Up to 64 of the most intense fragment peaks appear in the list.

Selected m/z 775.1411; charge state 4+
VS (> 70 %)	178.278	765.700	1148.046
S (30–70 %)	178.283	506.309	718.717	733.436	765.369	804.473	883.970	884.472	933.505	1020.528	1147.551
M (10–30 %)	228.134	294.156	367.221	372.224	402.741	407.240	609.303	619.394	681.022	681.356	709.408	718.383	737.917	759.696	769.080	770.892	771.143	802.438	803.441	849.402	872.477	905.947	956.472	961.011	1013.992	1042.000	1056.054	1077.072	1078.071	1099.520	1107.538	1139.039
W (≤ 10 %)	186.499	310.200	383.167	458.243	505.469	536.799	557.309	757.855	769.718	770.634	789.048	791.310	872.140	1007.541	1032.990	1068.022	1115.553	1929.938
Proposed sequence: HGVIVINAPNGNTISTAEHTFAMISSLM[Oxidation]R - moderate; HGVIVINAPNGNTISTAEHTFAM[Oxidation]ISSLMR - very low
Positional isomers that this scan does not fully resolve.
Source protein: D-3-phosphoglycerate dehydrogenase (serA, P35136)
Organism: Bacillus subtilis
Observed mass: 3096.535 Da
Peak annotations for the first candidate:
| m/z | ion |
|---|---|
| 294.156 | b3 |
| 310.200 | b6++ |
| 367.221 | b7++ |
| 383.167 | int. PNGN |
| 402.741 | b8++ |
| 407.240 | b4 |
| 506.309 | b5 |
| 536.799 | b11++ |
| 609.303 | y5 |
| 619.394 | b6 |
| 733.436 | b7 |
| 765.369 | y21+++ |
| 765.700 | y21+++ 13C |
| 770.892 | prec-NH3++++ |
| 771.143 | prec-NH3++++ 13C |
| 789.048 | y22+++ |
| 804.473 | b8 |
| 849.402 | y15++ |
| 905.947 | y16++ |
| 956.472 | y17++ |
| 1007.541 | y9-CH4SO |
| 1032.990 | y19-H2O++ |
| 1042.000 | y19++ |
| 1115.553 | y21-CH4SO++ |
| 1139.039 | y21-NH3++ |
| 1147.551 | y21++ |
| 1148.046 | y21++ 13C |

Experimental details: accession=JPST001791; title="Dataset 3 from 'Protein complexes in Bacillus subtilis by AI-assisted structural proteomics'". The sample comes from Bacillus subtilis subsp. subtilis str. 168. In-cell crosslinking mass spectrometry with the cleavable crosslinker DSSO was used to map protein-protein interactions in Bacillus subtilis. For this dataset the soluble proteome of crosslinked cells was separated by protein size exclusion chromatography into pools, each digested, with crosslinked peptides enriched and fractionated by cation exchange and peptide size exclusion chromatography before LC-MS; results were used to validate AlphaFold-Multimer models. Sample details: strain: 168; material: cells, soluble proteome; treatment: in-cell crosslinking with DSSO; extract: crosslinked peptides enriched by cation exchange and size exclusion chromatography. enzyme=trypsin. Mass spectrometer used: Orbitrap Fusion Lumos.